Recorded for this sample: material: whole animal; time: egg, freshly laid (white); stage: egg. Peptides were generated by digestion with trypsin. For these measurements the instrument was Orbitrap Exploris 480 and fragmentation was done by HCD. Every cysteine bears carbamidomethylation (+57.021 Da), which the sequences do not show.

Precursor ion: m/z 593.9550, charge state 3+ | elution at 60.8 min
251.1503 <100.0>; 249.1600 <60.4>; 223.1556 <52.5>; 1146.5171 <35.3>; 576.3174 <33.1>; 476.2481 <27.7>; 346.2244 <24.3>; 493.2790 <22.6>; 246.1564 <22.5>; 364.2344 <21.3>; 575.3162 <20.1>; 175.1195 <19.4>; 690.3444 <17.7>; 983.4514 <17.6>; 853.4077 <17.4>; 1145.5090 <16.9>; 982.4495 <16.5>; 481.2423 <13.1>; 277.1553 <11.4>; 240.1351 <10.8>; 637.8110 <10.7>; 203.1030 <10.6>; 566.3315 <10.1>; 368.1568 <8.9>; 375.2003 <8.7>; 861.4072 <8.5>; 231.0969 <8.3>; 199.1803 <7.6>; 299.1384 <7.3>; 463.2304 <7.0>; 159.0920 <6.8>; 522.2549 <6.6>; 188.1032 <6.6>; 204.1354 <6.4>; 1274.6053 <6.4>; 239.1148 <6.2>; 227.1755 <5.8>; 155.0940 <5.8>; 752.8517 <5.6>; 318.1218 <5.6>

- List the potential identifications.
  YLTEKYEYDVTEAR, secure

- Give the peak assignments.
  175.1195 y1 +R; 246.1564 y2 +A; 375.2003 y3 +E; 188.1032 y3++; 476.2481 y4 +T; 575.3162 y5 +V; 690.3444 y6 +D; 853.4077 y7 +Y; 982.4495 y8 +E; 1145.5090 y9 +Y; 277.1553 b2 +YL; 249.1600 a2; 522.2549 int(TEKY); 983.4514 y8 13C